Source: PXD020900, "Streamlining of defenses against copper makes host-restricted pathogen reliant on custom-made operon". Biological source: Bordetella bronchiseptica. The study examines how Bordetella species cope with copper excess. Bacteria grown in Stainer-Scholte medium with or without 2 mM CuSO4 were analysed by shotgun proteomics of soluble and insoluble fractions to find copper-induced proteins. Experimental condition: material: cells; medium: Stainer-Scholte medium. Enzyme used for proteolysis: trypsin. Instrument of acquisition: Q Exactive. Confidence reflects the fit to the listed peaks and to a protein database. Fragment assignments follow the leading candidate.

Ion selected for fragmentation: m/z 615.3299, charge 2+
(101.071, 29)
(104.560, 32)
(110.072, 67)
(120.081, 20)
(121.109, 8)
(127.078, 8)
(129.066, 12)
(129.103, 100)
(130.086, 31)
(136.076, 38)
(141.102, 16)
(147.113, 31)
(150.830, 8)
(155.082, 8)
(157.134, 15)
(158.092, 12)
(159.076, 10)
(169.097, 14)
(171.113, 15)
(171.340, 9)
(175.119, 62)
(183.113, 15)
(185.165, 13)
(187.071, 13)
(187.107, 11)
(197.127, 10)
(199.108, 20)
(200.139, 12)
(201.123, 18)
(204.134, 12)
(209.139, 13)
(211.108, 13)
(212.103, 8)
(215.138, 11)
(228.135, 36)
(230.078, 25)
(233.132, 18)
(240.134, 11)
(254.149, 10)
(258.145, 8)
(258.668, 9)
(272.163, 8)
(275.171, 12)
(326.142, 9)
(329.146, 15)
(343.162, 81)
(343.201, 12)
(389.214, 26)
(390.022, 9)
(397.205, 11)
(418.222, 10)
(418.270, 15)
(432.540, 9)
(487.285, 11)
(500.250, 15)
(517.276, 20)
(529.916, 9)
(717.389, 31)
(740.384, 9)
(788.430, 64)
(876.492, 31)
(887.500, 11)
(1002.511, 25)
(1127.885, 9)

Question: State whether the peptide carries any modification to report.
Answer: No modification to report.

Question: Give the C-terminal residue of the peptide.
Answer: Lysine [K].

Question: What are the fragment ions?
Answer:
y1+ 147.113
y3+ 275.171
y4+ 389.214
y5+ 517.276
y7+ 717.389
y8+ 788.430
y9+ 887.500
y10+ 1002.511
b2+ 228.135
b3+ 343.162
y1-H2O+ 129.103
y1-NH3+ 130.086
y2-NH3+ 201.123
y3-NH3+ 258.145
y5-NH3+ 500.250
b2-NH3+ 211.108
a2+ 200.139
ASL-H2O internal 254.149
ASL internal 272.163
NDV internal 329.146
Imm-Q 101.071

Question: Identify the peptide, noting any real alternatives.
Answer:
- INDVASLQNGAK (near certain, 99%)

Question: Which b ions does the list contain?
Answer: b2 and b3.